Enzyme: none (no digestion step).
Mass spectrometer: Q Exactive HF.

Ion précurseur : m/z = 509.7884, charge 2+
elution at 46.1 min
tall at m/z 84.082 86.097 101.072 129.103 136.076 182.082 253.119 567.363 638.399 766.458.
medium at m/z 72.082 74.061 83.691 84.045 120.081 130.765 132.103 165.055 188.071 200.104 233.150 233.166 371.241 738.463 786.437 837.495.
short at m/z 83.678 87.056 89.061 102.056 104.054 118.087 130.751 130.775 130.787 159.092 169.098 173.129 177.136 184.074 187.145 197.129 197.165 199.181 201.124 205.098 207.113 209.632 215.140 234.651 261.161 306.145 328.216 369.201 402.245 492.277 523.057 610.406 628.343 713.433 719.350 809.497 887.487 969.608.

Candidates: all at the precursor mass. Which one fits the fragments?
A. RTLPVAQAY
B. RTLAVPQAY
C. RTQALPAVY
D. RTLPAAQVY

A
Ion matches (b and y): 8 for A, 6 for B, 2 for C and 4 for D.

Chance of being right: 0.99
Assigned peaks:
* 182.082 = y1 +Y
* 253.119 = y2 +A
* 371.241 = b3 +RTL
* 234.651 = b4²⁺ +P
* 567.363 = b5 +V
* 638.399 = b6 +A
* 766.458 = b7 +Q
* 837.495 = b8 +A
* 610.406 = a6
* 738.463 = a7
* 809.497 = a8
* 187.145 = internal TL-CO
* 197.129 = internal PV
* 200.104 = internal AQ
* 215.140 = internal TL
* 72.082 = immonium V
* 74.061 = immonium T
* 84.045 = immonium Q-NH3
* 86.097 = immonium L/I
* 101.072 = immonium Q
* 136.076 = immonium Y